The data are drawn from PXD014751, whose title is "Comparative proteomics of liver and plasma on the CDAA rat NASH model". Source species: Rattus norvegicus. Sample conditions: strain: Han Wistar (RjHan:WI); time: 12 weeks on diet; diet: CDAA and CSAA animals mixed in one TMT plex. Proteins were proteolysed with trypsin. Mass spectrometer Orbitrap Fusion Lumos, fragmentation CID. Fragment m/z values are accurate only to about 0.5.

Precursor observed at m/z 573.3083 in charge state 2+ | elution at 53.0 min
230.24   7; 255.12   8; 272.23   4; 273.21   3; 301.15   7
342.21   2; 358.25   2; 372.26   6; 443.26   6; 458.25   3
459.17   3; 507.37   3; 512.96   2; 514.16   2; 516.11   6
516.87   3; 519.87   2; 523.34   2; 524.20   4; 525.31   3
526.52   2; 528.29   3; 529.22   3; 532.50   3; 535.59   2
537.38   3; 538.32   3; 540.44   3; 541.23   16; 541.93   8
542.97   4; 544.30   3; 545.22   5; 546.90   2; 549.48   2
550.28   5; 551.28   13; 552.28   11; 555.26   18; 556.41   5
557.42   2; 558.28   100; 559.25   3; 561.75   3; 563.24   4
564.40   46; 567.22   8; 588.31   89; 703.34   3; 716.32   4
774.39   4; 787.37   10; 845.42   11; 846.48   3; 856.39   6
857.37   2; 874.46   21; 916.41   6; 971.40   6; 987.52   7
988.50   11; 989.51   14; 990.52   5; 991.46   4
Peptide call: [+229.1629]-AAADTGASPR
Probability: 99%
Not ruled out: none found
Modified residues: a TMT 6/10/11-plex tag on the N-terminus; Monoisotopic mass: 1144.6039 Da; Precursor error: -1.7 ppm; Bonds covered: 8 of 9; Source protein: peptidylprolyl isomerase (Fkbp15, A0A8I6A7U0); Location: 1140-1149; Order not shown by the fragments: T5-G6
Peak assignments: 255.12 y2-NH3, 272.23 y2, 301.15 b1, 342.21 y3-NH3, 372.26 b2, 443.26 b3, 541.23 b4-NH3, 558.28 b4, 559.25 b4 13C, 564.40 parent-H2O^2, 588.31 y6, 703.34 y7, 716.32 b6, 774.39 y8, 787.37 b7, 845.42 y9, 856.39 b8-H2O, 857.37 b8-H2O 13C, 874.46 b8, 971.40 b9